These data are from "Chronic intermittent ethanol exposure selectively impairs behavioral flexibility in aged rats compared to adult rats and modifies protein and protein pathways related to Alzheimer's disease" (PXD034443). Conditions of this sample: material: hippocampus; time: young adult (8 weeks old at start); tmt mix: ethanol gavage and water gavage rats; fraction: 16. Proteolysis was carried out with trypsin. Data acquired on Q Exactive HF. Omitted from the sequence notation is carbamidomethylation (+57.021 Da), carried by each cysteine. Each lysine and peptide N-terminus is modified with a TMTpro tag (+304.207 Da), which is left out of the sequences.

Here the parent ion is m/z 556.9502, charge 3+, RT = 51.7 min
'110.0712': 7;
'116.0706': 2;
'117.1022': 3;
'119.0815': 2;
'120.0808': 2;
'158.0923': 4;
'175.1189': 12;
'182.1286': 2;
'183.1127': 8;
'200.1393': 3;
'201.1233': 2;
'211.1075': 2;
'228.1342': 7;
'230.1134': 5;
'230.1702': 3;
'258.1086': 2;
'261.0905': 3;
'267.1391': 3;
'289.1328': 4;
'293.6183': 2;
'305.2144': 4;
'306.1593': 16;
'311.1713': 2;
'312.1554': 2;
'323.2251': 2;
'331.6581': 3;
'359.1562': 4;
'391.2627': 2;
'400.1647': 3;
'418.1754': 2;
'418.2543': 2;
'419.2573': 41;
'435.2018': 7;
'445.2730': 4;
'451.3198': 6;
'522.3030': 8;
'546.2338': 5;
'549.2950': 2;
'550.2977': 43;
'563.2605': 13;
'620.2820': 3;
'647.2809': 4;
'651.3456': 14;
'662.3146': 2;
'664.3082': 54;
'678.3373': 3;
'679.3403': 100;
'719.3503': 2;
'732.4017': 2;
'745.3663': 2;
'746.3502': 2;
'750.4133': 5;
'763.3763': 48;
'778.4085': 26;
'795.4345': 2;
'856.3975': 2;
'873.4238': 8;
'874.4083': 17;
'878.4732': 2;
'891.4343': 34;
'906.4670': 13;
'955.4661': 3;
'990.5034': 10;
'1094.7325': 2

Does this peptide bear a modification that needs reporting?
None to report.

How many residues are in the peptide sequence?
Residue count: 11.

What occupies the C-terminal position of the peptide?
Arginine, R.

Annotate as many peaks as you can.
| m/z | ion |
|---|---|
| 175.1189 | y(1) +R |
| 306.1593 | y(2) +M |
| 435.2018 | y(3) +E |
| 563.2605 | y(4) +Q |
| 664.3082 | y(5) +T |
| 763.3763 | y(6) +V |
| 891.4343 | y(7) +Q |
| 990.5034 | y(8) +V |
| 419.2573 | b(1) +N |
| 550.2977 | b(2) +M |
| 679.3403 | b(3) +E |
| 778.4085 | b(4) +V |
| 906.4670 | b(5) +Q |
| 158.0923 | y(1)-NH3 |
| 289.1328 | y(2)-NH3 |
| 418.1754 | y(3)-NH3 |
| 546.2338 | y(4)-NH3 |
| 647.2809 | y(5)-NH3 |
| 745.3663 | y(6)-H2O |
| 746.3502 | y(6)-NH3 |
| 873.4238 | y(7)-H2O |
| 874.4083 | y(7)-NH3 |
| 662.3146 | b(3)-NH3 |
| 391.2627 | a(1) |
| 522.3030 | a(2) |
| 651.3456 | a(3) |
| 750.4133 | a(4) |
| 878.4732 | a(5) |
| 183.1127 | int. VT-H2O |
| 200.1393 | int. VQ-CO |
| 201.1233 | int. VT |
| 228.1342 | int. VQ |
| 230.1134 | int. TQ |
| 258.1086 | int. QE |
| 261.0905 | int. ME |
| 359.1562 | int. TQE |
| 305.2144 | tag ion |

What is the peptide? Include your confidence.
NMEVQVTQEMR
Confidence: high, 99%
Other possibilities: -

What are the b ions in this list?
b1, b2, b3, b4 and b5.